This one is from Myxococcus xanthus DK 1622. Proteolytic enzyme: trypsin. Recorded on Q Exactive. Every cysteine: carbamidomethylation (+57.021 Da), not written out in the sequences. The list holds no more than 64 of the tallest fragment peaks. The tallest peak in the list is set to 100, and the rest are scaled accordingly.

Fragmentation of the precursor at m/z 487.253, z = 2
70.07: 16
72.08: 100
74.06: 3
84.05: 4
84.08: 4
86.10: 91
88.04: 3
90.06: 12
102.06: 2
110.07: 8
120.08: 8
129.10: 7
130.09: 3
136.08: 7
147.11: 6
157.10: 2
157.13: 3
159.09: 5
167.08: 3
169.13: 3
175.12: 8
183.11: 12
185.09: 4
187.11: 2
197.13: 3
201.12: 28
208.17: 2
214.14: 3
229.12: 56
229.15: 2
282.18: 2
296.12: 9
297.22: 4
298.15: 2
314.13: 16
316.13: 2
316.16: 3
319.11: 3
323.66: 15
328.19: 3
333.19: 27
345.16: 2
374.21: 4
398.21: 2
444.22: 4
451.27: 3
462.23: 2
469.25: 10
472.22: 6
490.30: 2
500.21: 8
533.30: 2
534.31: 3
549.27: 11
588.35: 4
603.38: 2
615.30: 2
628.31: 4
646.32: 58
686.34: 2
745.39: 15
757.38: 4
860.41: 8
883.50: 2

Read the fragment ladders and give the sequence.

For precursor m/z 487.253 and charge 2+: neutral mass 972.491 Da.

Reading from the C-terminal end, the y series starts at water plus a proton (19.018):
y1 147.11: +128.09 = K
y2 333.19: +186.08 = W
y3 462.23: +129.04 = E
y4 549.27: +87.04 = S
y5 646.32: +97.05 = P
y6 745.39: +99.07 = V
y7 860.41: +115.02 = D
Going from the last y ion to the whole peptide (MH+): 113.09 = L/I

b ladder as read from the N-terminus, with a proton (1.007) as the base:
b2 229.12: +228.11 = tentatively D + L/I, or E + V, or M + P, order unknown
b3 328.19: +99.07 = V

This spectrum was matched to LDVPSEWK, which has a computed mass of 972.492 Da. The masses do not tell L from I, so that choice is not read from the ladders.

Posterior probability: 99%
Interpreted peaks: {"70.07": "imm P", "72.08": "imm V", "84.05": "imm E-H2O", "84.08": "imm K-NH3", "86.10": "imm L/I", "88.04": "imm D", "102.06": "imm E", "129.10": "y1-H2O", "130.09": "y1-NH3", "147.11": "y1", "157.10": "internal PS-CO", "159.09": "imm W", "167.08": "internal PS-H2O", "169.13": "internal VP-CO", "185.09": "internal PS", "197.13": "internal VP", "201.12": "a2", "229.12": "b2", "296.12": "internal PSE-H2O", "314.13": "internal PSE", "316.13": "internal EW", "316.16": "y2-NH3", "323.66": "y5^2+", "328.19": "b3", "333.19": "y2", "444.22": "y3-H2O", "462.23": "y3", "500.21": "internal PSEW", "549.27": "y4", "628.31": "y5-H2O", "646.32": "y5", "745.39": "y6", "860.41": "y7"}
Probably co-isolated: TRELDAALTLAQR (3+, m/z 486.61): y1 175.12, y3 374.21, y5 588.35, b5 615.30, b7 757.38